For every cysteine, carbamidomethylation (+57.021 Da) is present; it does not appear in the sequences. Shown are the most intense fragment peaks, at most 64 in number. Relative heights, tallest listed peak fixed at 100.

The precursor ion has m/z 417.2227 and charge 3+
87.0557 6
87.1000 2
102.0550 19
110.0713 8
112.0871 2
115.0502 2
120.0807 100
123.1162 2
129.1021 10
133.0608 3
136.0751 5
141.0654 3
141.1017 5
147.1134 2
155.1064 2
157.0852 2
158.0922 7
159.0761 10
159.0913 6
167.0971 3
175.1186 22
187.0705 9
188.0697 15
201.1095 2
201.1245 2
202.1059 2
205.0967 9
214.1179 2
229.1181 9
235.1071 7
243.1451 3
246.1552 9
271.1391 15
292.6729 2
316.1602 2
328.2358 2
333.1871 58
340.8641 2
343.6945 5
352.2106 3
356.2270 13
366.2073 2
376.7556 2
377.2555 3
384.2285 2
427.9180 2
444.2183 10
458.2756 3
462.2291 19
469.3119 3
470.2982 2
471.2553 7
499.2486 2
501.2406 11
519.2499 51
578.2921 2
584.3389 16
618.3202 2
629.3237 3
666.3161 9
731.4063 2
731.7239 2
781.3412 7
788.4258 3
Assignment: LK[GG]IDFGESAR
Assignment confidence: confident
Alternatives: none
Mass error: +0.0 ppm
Bonds covered: 8 of 9
What each peak is:
ion	m/z
y1	175.12
y2	246.16
y3	333.19
y3^2	167.10
y4	462.23
y5	519.25
y6	666.32
y7	781.34
b2	356.23
b3	469.31
b4	584.34
b4^2	292.67
b5	731.41
b5^2	366.21
b6	788.43
y1-NH3	158.09
y3-NH3	316.16
y4-H2O	444.22
y5-H2O	501.24
a2	328.24
internal-SA-H2O	141.07
internal-SA	159.08
internal-GE	187.07
internal-ID-CO	201.12
internal-FG	205.10
internal-ID	229.12
internal-K[GG]ID	471.26
internal-K[GG]IDF	618.32
imm. E	102.06
imm. R-NH3	112.09
imm. F	120.08

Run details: Species sampled: Mus musculus. The sample: material: macrophages; treatment: lipopolysaccharide; extract: K-ε-GG ubiquitin remnant peptide enrichment. The digestion used trypsin. The fragmentation method was HCD, and the measurements were made on Q Exactive.